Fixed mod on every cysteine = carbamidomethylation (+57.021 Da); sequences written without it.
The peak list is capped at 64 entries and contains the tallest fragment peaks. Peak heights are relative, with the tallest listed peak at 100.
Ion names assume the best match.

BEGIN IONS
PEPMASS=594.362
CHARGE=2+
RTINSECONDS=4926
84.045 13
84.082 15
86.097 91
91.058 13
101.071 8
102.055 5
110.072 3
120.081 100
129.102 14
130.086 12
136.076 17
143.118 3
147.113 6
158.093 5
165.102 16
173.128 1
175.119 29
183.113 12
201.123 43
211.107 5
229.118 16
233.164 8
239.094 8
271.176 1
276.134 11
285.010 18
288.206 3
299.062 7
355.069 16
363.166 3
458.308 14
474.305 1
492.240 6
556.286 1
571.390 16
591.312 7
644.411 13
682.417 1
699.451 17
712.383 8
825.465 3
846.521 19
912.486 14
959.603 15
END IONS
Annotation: 175.119 y1 | 288.206 y2 | 458.308 y4 | 571.390 y5 | 699.451 y6 | 846.521 y7 | 959.603 y8 | 229.118 b2 | 158.093 y1-NH3 | 271.176 y2-NH3 | 682.417 y6-NH3 | 211.107 b2-H2O | 102.055 a1 | 201.123 a2 | 276.134 FQ internal | 84.045 imm. E-H2O | 86.097 imm. L/I | 101.071 imm. Q | 120.081 imm. F
Candidate: EVLFQLGLLR
Match confidence: 99%
Mods: none; Formula: C56H94N14O14; Theoretical neutral mass: 1186.7074 Da; Intensity explained: 65%; Backbone bonds with an ion: 7 of 9; Order taken from the database: E1-V2, G7-L8

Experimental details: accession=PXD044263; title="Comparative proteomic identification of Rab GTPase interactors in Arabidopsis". This sample is of Arabidopsis thaliana origin. Sample details: strain: Col-0; material: roots; treatment: naphthyl acetic acid; dose: 5 µM; time: 3 days after treatment (17 days growth); medium: 0.3x Murashige and Skoog, 1% sucrose, liquid; extract: anti-GFP co-immunoprecipitation of crosslinked microsomes. Protease: trypsin. Data acquired on Q Exactive.